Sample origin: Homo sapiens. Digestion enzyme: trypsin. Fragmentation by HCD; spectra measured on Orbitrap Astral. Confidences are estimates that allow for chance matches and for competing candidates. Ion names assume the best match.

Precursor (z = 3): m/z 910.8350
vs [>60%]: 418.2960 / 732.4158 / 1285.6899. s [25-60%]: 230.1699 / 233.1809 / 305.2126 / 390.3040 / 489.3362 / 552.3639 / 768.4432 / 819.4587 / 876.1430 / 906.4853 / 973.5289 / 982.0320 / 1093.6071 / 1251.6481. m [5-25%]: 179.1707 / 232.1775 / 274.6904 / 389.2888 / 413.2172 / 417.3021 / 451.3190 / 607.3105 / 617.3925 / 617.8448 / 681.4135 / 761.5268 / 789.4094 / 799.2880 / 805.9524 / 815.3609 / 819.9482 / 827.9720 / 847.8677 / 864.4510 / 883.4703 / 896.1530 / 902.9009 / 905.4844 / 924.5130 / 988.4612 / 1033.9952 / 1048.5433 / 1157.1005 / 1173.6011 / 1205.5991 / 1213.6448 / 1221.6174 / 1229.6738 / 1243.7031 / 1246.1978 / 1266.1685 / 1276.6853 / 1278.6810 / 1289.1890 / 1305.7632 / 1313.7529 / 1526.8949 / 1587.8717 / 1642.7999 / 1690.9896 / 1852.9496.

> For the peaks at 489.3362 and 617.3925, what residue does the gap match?
The step is 128.0563; glutamine (Q) has residue mass 128.0586 and matches it.

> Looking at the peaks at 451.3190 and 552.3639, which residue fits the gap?
Gap: 101.0449 | Match: threonine (T) | Residue mass: 101.0477

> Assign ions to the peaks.
451.3190 [y1 +K(tmtpro)]; 552.3639 [y2 +T]; 681.4135 [y3 +E]; 768.4432 [y4 +S]; 883.4703 [y5 +D]; 1093.6071 [y7 +PI]; 827.9720 [y9(2+) +EK(tmtpro)]; 1157.1005 [y15(2+)]; 418.2960 [b1 +(tmtpro)-I]; 489.3362 [b2 +A]; 617.3925 [b3 +Q]; 732.4158 [b4 +D]; 1205.5991 [b8]; 819.4587 [b9(2+) +K(tmtpro)]; 924.5130 [b11(2+) +PI]; 982.0320 [b12(2+) +D]; 1048.5433 [y13-H2O(2+)]; 973.5289 [b12-NH3(2+)]; 390.3040 [a1]; 305.2126 [tag ion]

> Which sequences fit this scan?
(tmtpro)-IAQDNETEK(tmtpro)PIDSETK(tmtpro) - confident, 99%

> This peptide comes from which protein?
Excitatory amino acid transporter 1 (SLC1A3, P43003), residues 526 to 541.

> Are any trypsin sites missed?
No missed sites.

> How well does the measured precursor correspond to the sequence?
Calculated m/z 910.8374 implies an error of -2.7 ppm.

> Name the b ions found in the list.
b1, b2, b3, b4, b8, b9, b11 and b12.